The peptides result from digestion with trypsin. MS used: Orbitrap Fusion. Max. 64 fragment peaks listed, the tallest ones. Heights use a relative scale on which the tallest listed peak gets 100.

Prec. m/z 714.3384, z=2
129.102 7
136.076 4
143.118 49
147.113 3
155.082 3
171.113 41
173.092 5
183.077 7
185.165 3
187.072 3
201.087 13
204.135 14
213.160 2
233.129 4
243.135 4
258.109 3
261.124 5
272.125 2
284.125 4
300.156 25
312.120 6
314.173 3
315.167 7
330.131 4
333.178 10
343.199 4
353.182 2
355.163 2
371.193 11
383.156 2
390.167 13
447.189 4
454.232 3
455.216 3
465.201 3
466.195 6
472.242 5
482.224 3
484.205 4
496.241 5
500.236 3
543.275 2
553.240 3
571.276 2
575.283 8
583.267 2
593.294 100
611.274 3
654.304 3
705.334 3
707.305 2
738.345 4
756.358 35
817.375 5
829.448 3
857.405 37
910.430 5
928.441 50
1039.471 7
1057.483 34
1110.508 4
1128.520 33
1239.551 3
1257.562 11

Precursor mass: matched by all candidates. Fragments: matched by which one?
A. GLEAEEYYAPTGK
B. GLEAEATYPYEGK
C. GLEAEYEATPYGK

B fits best. Ion matches (b and y): 10 for A, 16 for B and 10 for C.

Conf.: 0.99
Assignments:
  147.113 y1
  204.135 y2
  333.178 y3
  496.241 y4
  593.294 y5
  756.358 y6
  857.405 y7
  928.441 y8
  1057.483 y9
  1128.520 y10
  1257.562 y11
  171.113 b2
  300.156 b3
  371.193 b4
  500.236 b5
  571.276 b6
  129.102 y1-H2O
  315.167 y3-H2O
  575.283 y5-H2O
  738.345 y6-H2O
  910.430 y8-H2O
  1039.471 y9-H2O
  1110.508 y10-H2O
  1239.551 y11-H2O
  353.182 b4-H2O
  482.224 b5-H2O
  654.304 b7-H2O
  817.375 b8-H2O
  143.118 a2
  343.199 a4
  472.242 a5
  543.275 a6
  705.334 p-H2O 2+
  155.082 AT-H2O internal
  173.092 AT internal
  183.077 EA-H2O internal
  187.072 EG internal
  201.087 EA internal
  233.129 YP-CO internal
  243.135 LE internal
  261.124 YP internal
  272.125 AEA internal
  312.120 EAE-H2O internal
  314.173 LEA internal
  330.131 EAE internal
  390.167 PYE internal
  447.189 PYEG internal
  465.201 EATY internal
  136.076 immonium Y